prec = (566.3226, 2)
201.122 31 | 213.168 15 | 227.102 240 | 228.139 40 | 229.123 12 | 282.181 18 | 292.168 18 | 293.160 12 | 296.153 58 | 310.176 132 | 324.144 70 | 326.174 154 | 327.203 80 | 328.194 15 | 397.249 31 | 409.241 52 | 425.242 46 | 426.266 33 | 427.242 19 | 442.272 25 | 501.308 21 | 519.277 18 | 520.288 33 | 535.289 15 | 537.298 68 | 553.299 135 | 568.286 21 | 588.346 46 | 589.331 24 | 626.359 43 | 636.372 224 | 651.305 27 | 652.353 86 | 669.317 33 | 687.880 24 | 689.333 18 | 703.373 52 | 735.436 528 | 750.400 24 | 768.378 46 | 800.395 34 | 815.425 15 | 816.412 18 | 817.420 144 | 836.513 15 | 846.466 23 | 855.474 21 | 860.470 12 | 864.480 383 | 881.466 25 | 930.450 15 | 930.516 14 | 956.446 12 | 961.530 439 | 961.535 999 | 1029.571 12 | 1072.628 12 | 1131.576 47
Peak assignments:
310.18 → y2+
409.24 → y3+
537.30 → y4+
636.37 → y5+
735.44 → y6+
864.48 → y7+
961.54 → y8+
846.47 → y7-H2O+
227.10 → internal PE
327.20 → internal VVQ
553.30 → internal PEVVQ
Proposed peptide: GIPEVVQVYK
ID confidence: very strong, 99%
Modified residues: none | Calculated monoisotopic mass: 1130.6336 Da | Mass error: -2.6 ppm | Explained intensity: 59% | Backbone bonds with an ion: 7 of 9 | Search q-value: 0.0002 | Observed mass: 1130.631 Da | Stretches of unproven order: G1-I2, Y9-K10

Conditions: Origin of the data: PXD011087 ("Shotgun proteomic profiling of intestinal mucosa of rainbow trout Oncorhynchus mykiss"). The sample derives from Oncorhynchus mykiss. Conditions of this sample: material: posterior intestinal mucosa; treatment: mock exposure (sterile tryptic soya broth); time: 3 days post exposure; extract: FASP tryptic digest. Enzyme used for proteolysis: trypsin. These spectra were measured on TripleTOF 5600.